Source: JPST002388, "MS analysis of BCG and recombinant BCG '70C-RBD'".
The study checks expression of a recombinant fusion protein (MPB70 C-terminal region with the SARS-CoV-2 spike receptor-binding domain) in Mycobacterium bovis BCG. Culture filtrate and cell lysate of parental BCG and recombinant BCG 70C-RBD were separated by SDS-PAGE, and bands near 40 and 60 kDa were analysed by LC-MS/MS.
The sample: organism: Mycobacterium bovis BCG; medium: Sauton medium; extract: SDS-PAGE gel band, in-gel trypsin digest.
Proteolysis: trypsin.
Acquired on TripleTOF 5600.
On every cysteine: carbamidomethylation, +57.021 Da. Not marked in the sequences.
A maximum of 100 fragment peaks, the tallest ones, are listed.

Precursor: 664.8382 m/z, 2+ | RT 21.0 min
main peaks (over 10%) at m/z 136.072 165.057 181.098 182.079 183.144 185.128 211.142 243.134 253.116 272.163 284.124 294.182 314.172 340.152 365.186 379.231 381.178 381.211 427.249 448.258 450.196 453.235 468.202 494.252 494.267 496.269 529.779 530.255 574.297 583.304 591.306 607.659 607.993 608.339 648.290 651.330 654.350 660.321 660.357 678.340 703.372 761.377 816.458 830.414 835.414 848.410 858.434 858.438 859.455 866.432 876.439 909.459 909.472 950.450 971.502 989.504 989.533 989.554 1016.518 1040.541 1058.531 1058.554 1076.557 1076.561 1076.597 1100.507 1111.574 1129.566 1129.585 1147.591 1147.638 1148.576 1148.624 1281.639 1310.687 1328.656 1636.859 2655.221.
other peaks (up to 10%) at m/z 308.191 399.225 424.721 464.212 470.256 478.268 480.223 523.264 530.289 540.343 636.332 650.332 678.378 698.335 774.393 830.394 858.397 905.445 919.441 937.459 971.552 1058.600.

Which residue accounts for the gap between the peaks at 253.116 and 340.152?
Taking the difference yields 87.036, in agreement with serine (S), residue mass 87.032.

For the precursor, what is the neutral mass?
Take the m/z, subtract 1.00728, multiply what remains by 2, and you get 1327.662 Da.

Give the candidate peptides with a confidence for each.
PLPADPSPTLSAY
Certainty: 99%

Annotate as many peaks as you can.
ion	m/z
y_1	182.08
y_2	253.12
y_3	340.15
y_4	453.24
y_6	651.33
y_8	835.41
y_9	950.45
b_2	211.14
b_3	308.19
b_4	379.23
b_5	494.27
b_6	591.31
b_7	678.34
b_9	876.44
b_10	989.53
b_11	1076.56
b_12	1147.59
y_11-H2O	1100.51
b_7-H2O	660.32
b_9-H2O	858.43
b_10-H2O	971.50
b_11-H2O	1058.55
b_12-H2O	1129.59
a_2	183.14
prec	1328.66
int(LSA)	272.16
int(PAD)	284.12
int(PADP)	381.18
int(SPTL)	399.23
int(PADPS)	468.20
int(PTLSA)	470.26
int(PSPTL)	496.27
int(PSPTLS)	583.30
b_12 M+1	1148.58

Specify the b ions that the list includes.
b2, b3, b4, b5, b6, b7, b9, b10, b11 and b12.

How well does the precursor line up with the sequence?
The m/z calculates to 664.8403, so the error is -3.1 ppm.

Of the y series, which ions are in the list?
y1, y2, y3, y4, y6, y8 and y9.